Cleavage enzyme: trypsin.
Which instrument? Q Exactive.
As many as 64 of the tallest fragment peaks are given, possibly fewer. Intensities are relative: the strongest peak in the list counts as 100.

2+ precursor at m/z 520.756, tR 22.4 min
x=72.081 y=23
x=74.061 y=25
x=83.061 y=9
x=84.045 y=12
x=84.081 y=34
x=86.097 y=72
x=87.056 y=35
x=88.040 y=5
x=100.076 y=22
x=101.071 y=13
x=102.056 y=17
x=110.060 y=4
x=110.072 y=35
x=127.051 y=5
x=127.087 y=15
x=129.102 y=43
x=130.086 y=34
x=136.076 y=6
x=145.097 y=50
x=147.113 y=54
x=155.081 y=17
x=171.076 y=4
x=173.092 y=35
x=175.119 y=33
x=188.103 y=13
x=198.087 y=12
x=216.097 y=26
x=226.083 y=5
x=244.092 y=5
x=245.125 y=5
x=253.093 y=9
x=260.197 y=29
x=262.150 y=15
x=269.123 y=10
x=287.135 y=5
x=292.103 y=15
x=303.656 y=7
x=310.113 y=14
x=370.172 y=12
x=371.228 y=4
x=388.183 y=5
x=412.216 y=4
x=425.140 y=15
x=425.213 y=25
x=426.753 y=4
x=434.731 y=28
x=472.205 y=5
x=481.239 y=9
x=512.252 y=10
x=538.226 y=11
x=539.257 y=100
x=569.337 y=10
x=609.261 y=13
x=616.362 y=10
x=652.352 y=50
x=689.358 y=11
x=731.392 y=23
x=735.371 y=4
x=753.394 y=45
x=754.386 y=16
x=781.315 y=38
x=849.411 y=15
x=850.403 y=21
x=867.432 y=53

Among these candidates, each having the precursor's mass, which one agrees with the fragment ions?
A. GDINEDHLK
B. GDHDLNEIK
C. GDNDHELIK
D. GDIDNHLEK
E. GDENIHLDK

B; GDHDLNEIK.

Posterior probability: 99%
Peak identities: 147.11 -> y1 | 260.20 -> y2 | 616.36 -> y5 | 731.39 -> y6 | 434.73 -> y7^2 | 310.11 -> b3 | 425.14 -> b4 | 538.23 -> b5 | 781.32 -> b7 | 129.10 -> y1-H2O | 130.09 -> y1-NH3 | 371.23 -> y3-H2O | 292.10 -> b3-H2O | 472.21 -> DLNE internal | 84.05 -> E-H2O immonium | 84.08 -> K-NH3 immonium | 86.10 -> L/I immonium | 87.06 -> N immonium | 88.04 -> D immonium | 102.06 -> E immonium | 110.07 -> H immonium
Probably mixed in: ATNTINYSR (2+), giving 173.09 -> b2 | 175.12 -> y1 | 262.15 -> y2 | 287.14 -> b3 | 388.18 -> b4 | 425.21 -> y3 | 539.26 -> y4 | 867.43 -> y7